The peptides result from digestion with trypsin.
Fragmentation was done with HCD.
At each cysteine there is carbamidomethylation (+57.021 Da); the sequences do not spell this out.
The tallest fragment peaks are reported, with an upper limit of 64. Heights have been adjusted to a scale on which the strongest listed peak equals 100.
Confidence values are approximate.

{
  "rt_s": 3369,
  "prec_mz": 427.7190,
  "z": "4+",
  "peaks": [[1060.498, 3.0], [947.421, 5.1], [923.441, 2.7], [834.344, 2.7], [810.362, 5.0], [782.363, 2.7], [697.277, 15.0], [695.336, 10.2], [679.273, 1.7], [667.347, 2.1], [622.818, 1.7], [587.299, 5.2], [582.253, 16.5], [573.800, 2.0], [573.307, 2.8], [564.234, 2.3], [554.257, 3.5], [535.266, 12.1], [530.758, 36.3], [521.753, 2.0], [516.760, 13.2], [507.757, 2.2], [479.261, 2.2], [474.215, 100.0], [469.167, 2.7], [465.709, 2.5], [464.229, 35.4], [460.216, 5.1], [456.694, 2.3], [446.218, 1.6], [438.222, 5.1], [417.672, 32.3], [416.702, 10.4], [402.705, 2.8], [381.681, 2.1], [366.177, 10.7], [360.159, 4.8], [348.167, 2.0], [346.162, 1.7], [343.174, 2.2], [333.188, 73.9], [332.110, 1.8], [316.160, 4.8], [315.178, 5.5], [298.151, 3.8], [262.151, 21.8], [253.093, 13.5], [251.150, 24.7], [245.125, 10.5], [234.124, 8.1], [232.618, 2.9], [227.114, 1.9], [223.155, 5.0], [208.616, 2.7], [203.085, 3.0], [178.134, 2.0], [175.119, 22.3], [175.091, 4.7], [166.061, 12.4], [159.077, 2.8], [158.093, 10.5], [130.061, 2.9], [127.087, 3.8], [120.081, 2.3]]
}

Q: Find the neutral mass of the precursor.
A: The calculation (m/z − 1.00728) × 4 returns 1706.847 Da.

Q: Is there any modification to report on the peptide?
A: No, none.

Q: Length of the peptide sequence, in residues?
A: 15 residues in total.

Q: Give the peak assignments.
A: 175.119 y1 +R | 262.151 y2 +S | 333.188 y3 +A | 464.229 y4 +M | 232.618 y4 2+ | 535.266 y5 +A | 251.150 b2 +IH | 366.177 b3 +D | 582.253 b5 +SE | 695.336 b6 +I | 416.702 b7 2+ +H | 947.421 b8 +D | 474.215 b8 2+ | 1060.498 b9 +L | 530.758 b9 2+ | 587.299 b10 2+ +L | 622.818 b11 2+ +A | 158.093 y1-NH3 | 245.125 y2-NH3 | 315.178 y3-H2O | 316.160 y3-NH3 | 446.218 y4-H2O | 521.753 b9-H2O 2+ | 223.155 a2 | 554.257 a5 | 159.077 int. AS | 175.091 int. AM-CO | 203.085 int. AM | 253.093 int. HD | 332.110 int. DSE | 469.167 int. HDSE | 479.261 int. IHDL

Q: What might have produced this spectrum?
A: IHDSEIHDLLAMASR
Certainty: 99%

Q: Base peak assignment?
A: The ion at m/z 474.215 is b8 2+, corresponding to the first 8 residues (IHDSEIHD), charge 2+.

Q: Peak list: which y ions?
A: y1, y2, y3, y4 and y5.